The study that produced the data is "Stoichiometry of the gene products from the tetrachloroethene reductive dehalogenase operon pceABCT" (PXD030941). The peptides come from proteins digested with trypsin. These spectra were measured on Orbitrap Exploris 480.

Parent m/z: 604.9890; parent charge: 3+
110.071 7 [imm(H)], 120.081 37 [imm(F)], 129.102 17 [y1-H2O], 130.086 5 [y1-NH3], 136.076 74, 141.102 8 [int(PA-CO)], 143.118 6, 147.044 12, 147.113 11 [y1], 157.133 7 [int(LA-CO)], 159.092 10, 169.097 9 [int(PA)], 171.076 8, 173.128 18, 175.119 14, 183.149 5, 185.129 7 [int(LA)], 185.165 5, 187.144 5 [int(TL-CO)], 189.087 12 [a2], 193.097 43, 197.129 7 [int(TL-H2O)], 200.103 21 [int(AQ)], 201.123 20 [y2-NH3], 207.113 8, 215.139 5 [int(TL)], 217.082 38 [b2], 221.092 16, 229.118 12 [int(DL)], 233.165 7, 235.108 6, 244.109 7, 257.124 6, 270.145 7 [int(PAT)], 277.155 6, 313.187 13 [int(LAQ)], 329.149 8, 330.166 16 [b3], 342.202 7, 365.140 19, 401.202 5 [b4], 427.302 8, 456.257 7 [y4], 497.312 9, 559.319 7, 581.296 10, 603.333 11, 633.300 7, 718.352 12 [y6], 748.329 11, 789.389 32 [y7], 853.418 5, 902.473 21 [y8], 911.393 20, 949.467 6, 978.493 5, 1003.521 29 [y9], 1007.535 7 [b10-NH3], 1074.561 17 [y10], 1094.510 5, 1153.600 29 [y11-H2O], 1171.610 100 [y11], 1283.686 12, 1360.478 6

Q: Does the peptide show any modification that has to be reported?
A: No.

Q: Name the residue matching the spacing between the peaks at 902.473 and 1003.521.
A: Delta = 101.048; match: threonine (T) (residue mass 101.048).

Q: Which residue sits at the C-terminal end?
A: Lysine, K.

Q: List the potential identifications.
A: TDLAQLPATLADFHTAK 0.99

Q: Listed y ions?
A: y1, y4, y6, y7, y8, y9, y10 and y11.